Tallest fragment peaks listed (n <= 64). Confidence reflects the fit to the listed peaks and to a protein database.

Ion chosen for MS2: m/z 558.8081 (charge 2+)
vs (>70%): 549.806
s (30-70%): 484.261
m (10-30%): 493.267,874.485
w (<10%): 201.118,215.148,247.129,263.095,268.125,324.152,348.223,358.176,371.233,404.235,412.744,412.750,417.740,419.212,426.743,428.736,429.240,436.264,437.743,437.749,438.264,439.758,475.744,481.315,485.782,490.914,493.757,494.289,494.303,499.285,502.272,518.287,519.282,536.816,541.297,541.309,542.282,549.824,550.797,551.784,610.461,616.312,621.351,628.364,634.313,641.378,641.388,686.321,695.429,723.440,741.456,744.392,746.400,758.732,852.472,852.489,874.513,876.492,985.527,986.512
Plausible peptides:
* EIKKELEDL (99%)
PTMs: none | Elemental formula: C49H85N11O18 | Theoretical neutral mass: 1115.6074 Da | Mass error: -5.2 ppm | Protein's organism: Mus musculus
Ions assigned: 247.129 is y(2), 371.233 is b(3), 426.743 is b(7)-H2O++, 428.736 is y(7)-H2O++, 429.240 is y(7)-NH3++, 437.749 is y(7)++, 481.315 is b(4)-H2O, 484.261 is b(8)-H2O++, 485.782 is y(8)-NH3++, 493.267 is b(8)++, 494.289 is y(8)++, 549.806 is precursor-H2O++, 628.364 is b(5), 723.440 is b(6)-H2O, 741.456 is b(6), 746.400 is y(6), 852.489 is b(7)-H2O, 874.485 is y(7), 985.527 is b(8)

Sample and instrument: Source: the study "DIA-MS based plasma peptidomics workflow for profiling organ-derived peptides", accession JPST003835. The origin of the sample is Mus musculus. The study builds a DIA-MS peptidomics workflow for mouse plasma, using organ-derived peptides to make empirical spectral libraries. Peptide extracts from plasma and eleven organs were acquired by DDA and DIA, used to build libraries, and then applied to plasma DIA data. Digestion protocol: none (no protease). Instrument = timsTOF HT.